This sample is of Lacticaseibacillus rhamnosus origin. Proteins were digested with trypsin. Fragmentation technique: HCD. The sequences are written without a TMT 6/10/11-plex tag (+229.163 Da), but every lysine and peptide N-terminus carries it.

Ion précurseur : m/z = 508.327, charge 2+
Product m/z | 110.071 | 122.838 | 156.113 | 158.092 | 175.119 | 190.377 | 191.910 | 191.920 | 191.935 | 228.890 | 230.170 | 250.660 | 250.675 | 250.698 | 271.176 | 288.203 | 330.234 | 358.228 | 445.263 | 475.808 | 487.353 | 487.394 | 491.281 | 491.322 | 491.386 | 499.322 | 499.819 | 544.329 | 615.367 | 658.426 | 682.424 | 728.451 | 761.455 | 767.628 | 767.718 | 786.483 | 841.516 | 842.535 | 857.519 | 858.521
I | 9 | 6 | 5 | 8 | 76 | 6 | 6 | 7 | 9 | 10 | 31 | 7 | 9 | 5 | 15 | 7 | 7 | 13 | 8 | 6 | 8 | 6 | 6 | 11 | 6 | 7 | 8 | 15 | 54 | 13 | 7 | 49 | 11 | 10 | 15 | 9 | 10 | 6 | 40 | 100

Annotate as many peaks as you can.
y1 at 175.119 | y2 at 288.203 | y6 at 658.426 | b1 at 358.228 | b2 at 445.263 | b3 at 544.329 | b4 at 615.367 | b5 at 728.451 | y1-NH3 at 158.092 | y2-NH3 at 271.176 | a1 at 330.234 | p-H2O++ at 499.322 | p-NH3++ at 499.819 | intact tag at 230.170

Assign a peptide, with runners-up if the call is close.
{"QSVALIR": "confident"}

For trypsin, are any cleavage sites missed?
Zero missed sites.

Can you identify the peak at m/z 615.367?
That's b4 at m/z 615.367, in other words the first 4 residues (QSVA), charge 1+.